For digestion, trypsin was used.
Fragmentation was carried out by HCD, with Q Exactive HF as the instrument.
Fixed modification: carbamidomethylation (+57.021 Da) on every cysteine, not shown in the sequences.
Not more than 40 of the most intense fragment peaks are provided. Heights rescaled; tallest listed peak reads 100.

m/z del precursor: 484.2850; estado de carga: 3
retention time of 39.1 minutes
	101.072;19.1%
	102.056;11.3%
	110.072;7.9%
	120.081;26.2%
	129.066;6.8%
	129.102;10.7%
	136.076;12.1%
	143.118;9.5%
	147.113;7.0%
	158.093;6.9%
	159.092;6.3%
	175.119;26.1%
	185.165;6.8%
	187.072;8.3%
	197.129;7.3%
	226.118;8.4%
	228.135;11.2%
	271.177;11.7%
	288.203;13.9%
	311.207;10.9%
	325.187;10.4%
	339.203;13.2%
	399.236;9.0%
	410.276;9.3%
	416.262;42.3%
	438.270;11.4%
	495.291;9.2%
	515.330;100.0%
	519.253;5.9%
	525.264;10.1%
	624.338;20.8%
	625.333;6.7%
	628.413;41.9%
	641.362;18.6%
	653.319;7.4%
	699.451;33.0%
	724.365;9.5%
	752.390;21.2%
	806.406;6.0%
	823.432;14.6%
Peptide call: VPAGIGEQAIVQIR, 98%
Modified residues: none; Chemical formula: C64H111N19O19; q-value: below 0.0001; Measured neutral mass: 1449.833 Da; Order not shown by the fragments: V1-P2, A3-G4
Assigned peaks:
- y(1), 175.119
- y(2), 288.203
- y(3), 416.262
- y(4), 515.330
- y(5), 628.413
- y(6), 699.451
- b(2), 197.129
- b(4), 325.187
- b(5), 438.270
- b(6), 495.291
- b(7), 624.338
- b(8), 752.390
- b(9), 823.432
- y(1)-NH3, 158.093
- y(2)-NH3, 271.177
- y(3)-NH3, 399.236
- b(9)-NH3, 806.406
- a(5), 410.276
- internal AG, 129.066
- internal GE, 187.072
- internal PAG, 226.118
- internal VQ, 228.135
- internal PAGI, 339.203
- internal PAGIGE, 525.264
- imm. Q, 101.072
- imm. E, 102.056